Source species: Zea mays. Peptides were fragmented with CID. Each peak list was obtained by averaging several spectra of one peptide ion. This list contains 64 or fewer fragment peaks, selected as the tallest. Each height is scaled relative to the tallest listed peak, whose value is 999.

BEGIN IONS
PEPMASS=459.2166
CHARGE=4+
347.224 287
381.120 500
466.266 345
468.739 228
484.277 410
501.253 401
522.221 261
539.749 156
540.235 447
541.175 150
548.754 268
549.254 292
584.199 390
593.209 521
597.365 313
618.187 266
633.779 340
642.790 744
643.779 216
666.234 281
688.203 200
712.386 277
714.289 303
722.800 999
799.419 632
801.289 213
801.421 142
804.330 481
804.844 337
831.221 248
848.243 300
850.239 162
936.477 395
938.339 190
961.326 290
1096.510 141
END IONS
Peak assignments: 347.224 -> y3 +SIK | 484.277 -> y4 +H | 597.365 -> y5 +L | 712.386 -> y6 +D | 799.419 -> y7 +S | 936.477 -> y8 +H | 468.739 -> y8++ | 1096.510 -> y9 +C[+57.0215] | 548.754 -> y9++ | 642.790 -> y11++ +GM | 722.800 -> y12++ +C[+57.0215] | 804.330 -> y13++ +Y | 466.266 -> y4-H2O | 539.749 -> y9-H2O++ | 540.235 -> y9-NH3++ | 633.779 -> y11-H2O++ | 714.289 -> y12-NH3++ | 381.120 -> internal-YC[+57.0215]G | 549.254 -> y9++ iso1 | 804.844 -> y13++ iso1
Candidate: ILYC[+57.0215]GMC[+57.0215]HSDLHSIK (near certain)
Modifications: carbamidomethylation on C4 and carbamidomethylation on C7; Chemical formula: C78H124N22O23S3; Monoisotopic mass: 1832.8372 Da; Bonds covered: 10 of 14